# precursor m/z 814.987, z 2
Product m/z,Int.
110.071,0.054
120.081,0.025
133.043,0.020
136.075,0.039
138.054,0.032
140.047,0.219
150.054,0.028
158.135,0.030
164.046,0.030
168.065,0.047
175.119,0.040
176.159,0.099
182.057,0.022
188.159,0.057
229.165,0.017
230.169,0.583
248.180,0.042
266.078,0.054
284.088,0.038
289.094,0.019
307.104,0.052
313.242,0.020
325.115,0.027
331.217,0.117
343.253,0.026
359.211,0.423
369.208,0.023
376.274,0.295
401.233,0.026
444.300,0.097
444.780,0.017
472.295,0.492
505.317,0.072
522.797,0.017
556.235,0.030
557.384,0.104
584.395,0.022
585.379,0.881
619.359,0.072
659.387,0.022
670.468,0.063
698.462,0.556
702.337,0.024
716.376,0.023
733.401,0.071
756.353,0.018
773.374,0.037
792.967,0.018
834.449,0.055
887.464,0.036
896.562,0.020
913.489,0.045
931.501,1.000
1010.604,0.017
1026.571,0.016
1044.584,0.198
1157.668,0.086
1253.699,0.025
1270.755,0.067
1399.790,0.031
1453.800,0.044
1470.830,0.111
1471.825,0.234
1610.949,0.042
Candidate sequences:
#1 (tmt)-ELLLPTNNEK(tmt) [very strong]
Modifications: a TMT 6/10/11-plex tag on the N-terminus and a TMT 6/10/11-plex tag on K10 | Monoisotopic mass: 1627.9551 Da | Matched intensity: 76% | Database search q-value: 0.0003 | Source protein: BTB domain-containing protein (NEMVEDRAFT_v1g220912, A7T1G5) | Residues: 68-77 | Observed mass: 1627.959 Da
Identified fragments:
| m/z | ion |
|---|---|
| 376.274 | y1 |
| 505.317 | y2 |
| 619.359 | y3 |
| 733.401 | y4 |
| 834.449 | y5 |
| 931.501 | y6 |
| 1044.584 | y7 |
| 522.797 | y7^2+ |
| 1157.668 | y8 |
| 1270.755 | y9 |
| 359.211 | b1 |
| 472.295 | b2 |
| 585.379 | b3 |
| 698.462 | b4 |
| 896.562 | b6 |
| 1010.604 | b7 |
| 1253.699 | b9 |
| 716.376 | y4-NH3 |
| 913.489 | y6-H2O |
| 1026.571 | y7-H2O |
| 331.217 | a1 |
| 444.300 | a2 |
| 557.384 | a3 |
| 670.468 | a4 |
| 556.235 | int(PTNNE) |
| 230.169 | tag ion |

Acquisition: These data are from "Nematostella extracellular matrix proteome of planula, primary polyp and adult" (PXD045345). Sample: Nematostella vectensis. Recorded for this sample: material: decellularized mesoglea (extracellular matrix). Proteins were cut into peptides with trypsin. The experiment used Q Exactive as its mass spectrometer.